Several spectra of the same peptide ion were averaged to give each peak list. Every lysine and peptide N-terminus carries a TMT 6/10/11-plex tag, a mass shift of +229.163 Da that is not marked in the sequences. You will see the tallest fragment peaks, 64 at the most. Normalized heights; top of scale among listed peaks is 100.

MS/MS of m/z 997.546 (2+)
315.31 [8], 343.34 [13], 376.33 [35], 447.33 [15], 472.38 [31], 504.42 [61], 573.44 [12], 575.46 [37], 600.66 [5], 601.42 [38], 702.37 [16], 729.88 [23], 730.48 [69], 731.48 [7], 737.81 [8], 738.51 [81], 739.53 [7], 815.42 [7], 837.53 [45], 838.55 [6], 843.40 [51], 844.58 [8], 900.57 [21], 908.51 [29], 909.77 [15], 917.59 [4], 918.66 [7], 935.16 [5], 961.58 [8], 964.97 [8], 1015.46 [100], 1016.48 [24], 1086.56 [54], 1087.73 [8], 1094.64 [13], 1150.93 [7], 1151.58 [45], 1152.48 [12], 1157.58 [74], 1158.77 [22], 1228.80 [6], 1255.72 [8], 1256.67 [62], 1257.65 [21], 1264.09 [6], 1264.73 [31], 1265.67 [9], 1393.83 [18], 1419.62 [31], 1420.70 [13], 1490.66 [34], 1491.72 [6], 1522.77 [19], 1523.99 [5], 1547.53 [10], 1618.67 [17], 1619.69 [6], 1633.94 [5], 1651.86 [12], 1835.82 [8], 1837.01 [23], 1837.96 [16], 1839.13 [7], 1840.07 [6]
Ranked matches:
- IEEELGDAAVYAGAK: very strong
Modifications: only the fixed ones | Chemical formula: C83[13C]8H146N18[15N]2O29 | Monoisotopic mass: 1993.0774 Da | Bonds covered: 14 of 14 | From protein: Enolase 1 (ENO1, P26301) | Protein positions: 424-438 | Taxon: Zea mays | Stretches of unproven order: none
Explained peaks:
* 376.33 = y1+
* 447.33 = y2+
* 504.42 = y3+
* 575.46 = y4+
* 738.51 = y5+
* 837.53 = y6+
* 908.51 = y7+
* 1094.64 = y9+
* 1151.58 = y10+
* 1264.73 = y11+
* 1393.83 = y12+
* 1522.77 = y13+
* 1651.86 = y14+
* 343.34 = b1+
* 472.38 = b2+
* 601.42 = b3+
* 730.48 = b4+
* 843.40 = b5+
* 900.57 = b6+
* 1015.46 = b7+
* 1086.56 = b8+
* 1157.58 = b9+
* 1256.67 = b10+
* 1419.62 = b11+
* 1490.66 = b12+
* 1547.53 = b13+
* 1618.67 = b14+
* 961.58 = y8-H2O+
* 1633.94 = y14-H2O+
* 315.31 = a1+
* 573.44 = a3+
* 702.37 = a4+
* 815.42 = a5+
* 1228.80 = a10+
* 731.48 = b4+ 13C
* 739.53 = y5+ 13C
* 838.55 = y6+ 13C
* 844.58 = b5+ 13C
* 1016.48 = b7+ 13C
* 1087.73 = b8+ 13C
* 1152.48 = y10+ 13C
* 1158.77 = b9+ 13C
* 1257.65 = b10+ 13C
* 1265.67 = y11+ 13C
* 1420.70 = b11+ 13C
* 1491.72 = b12+ 13C
* 1619.69 = b14+ 13C

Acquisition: Taxon: Zea mays. Fragmented by CID. Expect fragment mass errors of up to 0.5 m/z.